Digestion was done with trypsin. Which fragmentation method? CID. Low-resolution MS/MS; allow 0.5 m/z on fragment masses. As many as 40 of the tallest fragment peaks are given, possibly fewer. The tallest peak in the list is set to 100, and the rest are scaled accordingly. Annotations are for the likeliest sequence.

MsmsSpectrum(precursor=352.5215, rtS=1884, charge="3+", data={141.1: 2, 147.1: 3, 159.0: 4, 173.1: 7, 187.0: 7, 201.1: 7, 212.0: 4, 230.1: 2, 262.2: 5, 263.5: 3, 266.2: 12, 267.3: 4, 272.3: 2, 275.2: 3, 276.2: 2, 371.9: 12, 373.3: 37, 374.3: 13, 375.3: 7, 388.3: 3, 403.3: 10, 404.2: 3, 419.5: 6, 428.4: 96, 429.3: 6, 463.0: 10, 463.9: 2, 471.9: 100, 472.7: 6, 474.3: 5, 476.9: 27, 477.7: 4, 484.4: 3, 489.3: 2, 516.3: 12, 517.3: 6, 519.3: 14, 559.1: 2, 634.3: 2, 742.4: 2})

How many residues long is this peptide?
The peptide has 9 residues.

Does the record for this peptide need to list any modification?
No reportable modification.

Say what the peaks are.
y1 +K	147.1
y2 +Q	275.2
y6	742.4
y6 2+	371.9
y7 2+ +L	428.4
y8 2+ +S	471.9
y8-H2O 2+	463.0
a2	173.1

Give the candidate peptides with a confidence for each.
LSLSENHQK
Estimated confidence: almost certain, 99%

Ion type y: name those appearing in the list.
y1, y2, y6, y7 and y8.

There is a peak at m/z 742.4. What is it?
The ion observed at m/z 742.4 is y6. It represents the last 6 residues (SENHQK), charge 1+.

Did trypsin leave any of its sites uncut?
No missed sites.